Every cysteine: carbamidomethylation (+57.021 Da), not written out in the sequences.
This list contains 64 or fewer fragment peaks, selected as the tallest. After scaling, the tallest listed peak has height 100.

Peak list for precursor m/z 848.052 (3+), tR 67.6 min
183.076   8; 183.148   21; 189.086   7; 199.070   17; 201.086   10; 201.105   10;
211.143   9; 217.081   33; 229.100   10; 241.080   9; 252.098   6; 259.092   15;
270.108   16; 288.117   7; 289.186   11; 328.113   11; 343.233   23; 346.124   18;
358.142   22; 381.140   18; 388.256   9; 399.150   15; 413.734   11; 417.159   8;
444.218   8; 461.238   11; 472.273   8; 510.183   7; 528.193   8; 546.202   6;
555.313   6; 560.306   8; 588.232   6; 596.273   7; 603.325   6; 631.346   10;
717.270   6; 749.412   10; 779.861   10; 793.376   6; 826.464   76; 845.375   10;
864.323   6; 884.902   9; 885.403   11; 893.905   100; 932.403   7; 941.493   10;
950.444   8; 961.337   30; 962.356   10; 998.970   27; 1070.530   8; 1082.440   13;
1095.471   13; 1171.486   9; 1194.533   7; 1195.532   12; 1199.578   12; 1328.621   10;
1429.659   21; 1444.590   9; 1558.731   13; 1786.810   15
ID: EASEEPLPMETEEEDPKEEPVK
Confidence in the match: very strong, 99%
Molecular formula: C107H168N24O45S
Calculated monoisotopic mass: 2541.1316 Da
Share of listed intensity explained: 73%
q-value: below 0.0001
From protein: Transcription elongation regulator 1 (Tcerg1, Q8CGF7)
Location: 481-502
Organism: Mus musculus
Stretches of unproven order: E1-A2, P16-E18, P20-K22
Marked peaks: 183.076 b2-H2O, 183.148 PL-CO internal, 189.086 SE-CO internal, 199.070 SE-H2O internal, 201.086 b2, 201.105 PM-CO internal, 211.143 PL internal, 217.081 SE internal, 229.100 PM internal, 241.080 EE-H2O internal, 259.092 EE internal, 270.108 b3-H2O, 288.117 b3, 328.113 SEE-H2O internal, 343.233 y3, 346.124 SEE internal, 358.142 PME internal, 399.150 b4-H2O, 413.734 y7++, 417.159 b4, 472.273 y4, 528.193 b5-H2O, 546.202 b5, 588.232 PMETE internal, 717.270 PMETEE internal, 779.861 y13++, 826.464 y7, 845.375 y14++, 884.902 y15-H2O++, 885.403 y15-NH3++, 893.905 y15++, 941.493 y8, 950.444 y16++, 998.970 y17++, 1070.530 y9, 1095.471 b10-H2O, 1199.578 y10, 1328.621 y11, 1429.659 y12, 1786.810 y15

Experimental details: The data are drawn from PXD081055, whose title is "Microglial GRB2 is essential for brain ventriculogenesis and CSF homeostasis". Material from Mus musculus was analysed. Recorded for this sample: material: whole brain; genotype: wild type (Grb2 fl/fl control). The peptides come from proteins digested with trypsin. The peptide ions were fragmented by HCD; the mass spectrometer was Q Exactive Plus.